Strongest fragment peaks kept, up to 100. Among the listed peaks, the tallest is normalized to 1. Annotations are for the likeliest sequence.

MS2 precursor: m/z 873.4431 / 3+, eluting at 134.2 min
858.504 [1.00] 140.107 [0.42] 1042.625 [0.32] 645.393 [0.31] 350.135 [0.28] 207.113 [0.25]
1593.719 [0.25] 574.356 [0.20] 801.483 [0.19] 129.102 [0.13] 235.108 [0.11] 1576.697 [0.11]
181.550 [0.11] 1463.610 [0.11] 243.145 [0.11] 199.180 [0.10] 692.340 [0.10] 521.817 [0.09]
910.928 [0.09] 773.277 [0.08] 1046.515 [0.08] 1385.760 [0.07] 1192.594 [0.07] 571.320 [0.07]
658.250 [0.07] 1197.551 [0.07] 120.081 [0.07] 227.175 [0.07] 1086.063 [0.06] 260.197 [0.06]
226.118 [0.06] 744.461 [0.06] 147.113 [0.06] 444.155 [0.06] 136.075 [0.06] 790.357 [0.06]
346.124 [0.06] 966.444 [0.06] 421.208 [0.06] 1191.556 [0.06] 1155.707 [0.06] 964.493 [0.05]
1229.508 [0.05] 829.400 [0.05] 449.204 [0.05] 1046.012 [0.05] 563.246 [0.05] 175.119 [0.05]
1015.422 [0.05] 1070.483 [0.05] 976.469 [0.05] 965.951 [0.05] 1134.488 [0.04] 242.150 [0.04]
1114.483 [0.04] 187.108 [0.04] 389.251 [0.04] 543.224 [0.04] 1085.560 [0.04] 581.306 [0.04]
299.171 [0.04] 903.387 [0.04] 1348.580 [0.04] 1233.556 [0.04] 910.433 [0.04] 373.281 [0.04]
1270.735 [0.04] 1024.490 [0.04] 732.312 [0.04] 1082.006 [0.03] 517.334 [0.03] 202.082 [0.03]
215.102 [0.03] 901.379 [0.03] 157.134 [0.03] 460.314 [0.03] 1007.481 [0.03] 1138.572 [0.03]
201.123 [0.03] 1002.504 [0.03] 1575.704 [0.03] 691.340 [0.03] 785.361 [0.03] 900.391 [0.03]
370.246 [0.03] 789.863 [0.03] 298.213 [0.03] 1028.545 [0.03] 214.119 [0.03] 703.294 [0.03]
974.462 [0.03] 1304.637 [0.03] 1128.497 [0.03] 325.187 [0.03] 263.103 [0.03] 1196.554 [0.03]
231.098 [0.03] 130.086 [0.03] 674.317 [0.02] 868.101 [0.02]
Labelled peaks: Imm-F 120.08, y1-H2O+ 129.10, y1-NH3+ 130.09, y1+ 147.11, internal-DV-CO 187.11, internal-IL-CO 199.18, internal-SI 201.12, internal-GGS 202.08, a2+ 207.11, internal-VN 214.12, internal-DV 215.10, internal-IL 227.18, b2+ 235.11, internal-K[Propionyl]G 242.15, internal-NK 243.15, y2+ 260.20, internal-FD 263.10, internal-LK[Propionyl] 298.21, internal-K[Propionyl]GG 299.17, b3+ 350.14, y3+ 373.28, a4+ 421.21, internal-PGC[Carbamidomethyl]E 444.16, b4+ 449.20, y4+ 460.31, y5+ 517.33, y11++ 521.82, internal-PGC[Carbamidomethyl]EV 543.22, b5+ 563.25, y6+ 574.36, y7+ 645.39, internal-PGC[Carbamidomethyl]EVD 658.25, b6-NH3+ 674.32, b6+ 691.34, b13++ 732.31, y8+ 744.46, y9+ 801.48, y10+ 858.50, y19++ 964.49, y20++ 1028.55, y11+ 1042.63, y21++ 1085.56, y21++ iso1 1086.06, b10+ 1134.49, y12+ 1155.71, b11+ 1233.56, y13+ 1270.74, b12+ 1348.58, y14+ 1385.76, b13+ 1463.61, b14+ 1576.70
Candidates, best first:
1) SFDVNKPGC[Carbamidomethyl]EVDDLK[Propionyl]GGVAGGSILK: 90%
Modifications: carbamidomethylation on C9 and propionylation on K15
Elemental formula: C113H184N30O39S
Precursor error: +0.6 ppm
Cleavages seen: 20 of 24
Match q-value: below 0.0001

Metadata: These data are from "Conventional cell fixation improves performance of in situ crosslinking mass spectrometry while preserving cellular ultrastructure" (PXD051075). Species listed for the study: Escherichia coli and Homo sapiens. Recorded for this sample: strain: A549; material: cells; treatment: 4% formaldehyde fixation; dose: 1 mM labeling reagent; time: 30 min labeling; medium: Ham's F-12K with 10% FBS. Proteins were subjected to digestion with trypsin. Acquired on Orbitrap Eclipse with HCD.